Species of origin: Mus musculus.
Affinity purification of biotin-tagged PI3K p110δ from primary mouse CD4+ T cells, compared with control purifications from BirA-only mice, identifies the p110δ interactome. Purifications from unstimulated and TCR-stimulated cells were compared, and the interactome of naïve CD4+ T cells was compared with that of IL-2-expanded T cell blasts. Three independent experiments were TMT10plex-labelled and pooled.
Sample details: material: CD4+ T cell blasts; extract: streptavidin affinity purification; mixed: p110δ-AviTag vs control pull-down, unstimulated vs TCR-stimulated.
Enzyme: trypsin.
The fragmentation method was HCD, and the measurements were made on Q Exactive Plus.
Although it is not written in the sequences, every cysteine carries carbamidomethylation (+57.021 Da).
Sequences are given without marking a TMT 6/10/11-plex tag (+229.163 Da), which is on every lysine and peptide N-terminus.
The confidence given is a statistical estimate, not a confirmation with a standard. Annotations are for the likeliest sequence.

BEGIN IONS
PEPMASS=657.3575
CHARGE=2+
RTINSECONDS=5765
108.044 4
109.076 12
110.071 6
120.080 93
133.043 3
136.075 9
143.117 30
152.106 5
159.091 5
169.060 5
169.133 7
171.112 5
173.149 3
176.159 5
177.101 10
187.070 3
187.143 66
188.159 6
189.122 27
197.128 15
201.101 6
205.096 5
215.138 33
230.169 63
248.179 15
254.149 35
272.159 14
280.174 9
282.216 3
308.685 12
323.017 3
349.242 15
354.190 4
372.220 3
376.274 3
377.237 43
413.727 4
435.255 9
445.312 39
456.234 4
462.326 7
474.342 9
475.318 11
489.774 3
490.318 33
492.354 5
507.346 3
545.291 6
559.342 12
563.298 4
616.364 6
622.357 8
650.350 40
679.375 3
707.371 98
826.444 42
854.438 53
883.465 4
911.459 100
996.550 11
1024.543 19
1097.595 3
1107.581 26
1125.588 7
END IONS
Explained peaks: imm F = 120.08; imm C(cam) = 133.04; y2-H2O = 171.11; GF-CO internal = 177.10; LT-CO internal = 187.14; y2 = 189.12; LT-H2O internal = 197.13; GF internal = 205.10; LT internal = 215.14; intact tag = 230.17; y3-H2O = 272.16; a1 = 349.24; b1 = 377.24; a2 = 462.33; b2 = 490.32; a3 = 622.36; b3 = 650.35; a4 = 679.38; b4 = 707.37; a5 = 826.44; b5 = 854.44; a6 = 883.47; b6 = 911.46; a7 = 996.55; b7 = 1024.54; a8 = 1097.60; b8-H2O = 1107.58; b8 = 1125.59
Match: FLCGFGLTIG
Confidence: 99%
Elemental formula: C59[13C]4H97N12[15N]O15S | Precursor mass error: -3.6 ppm | Explained intensity: 73% | Cleavages seen: 8 of 9 | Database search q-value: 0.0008 | Species: Mus musculus | Measured neutral mass: 1312.700 Da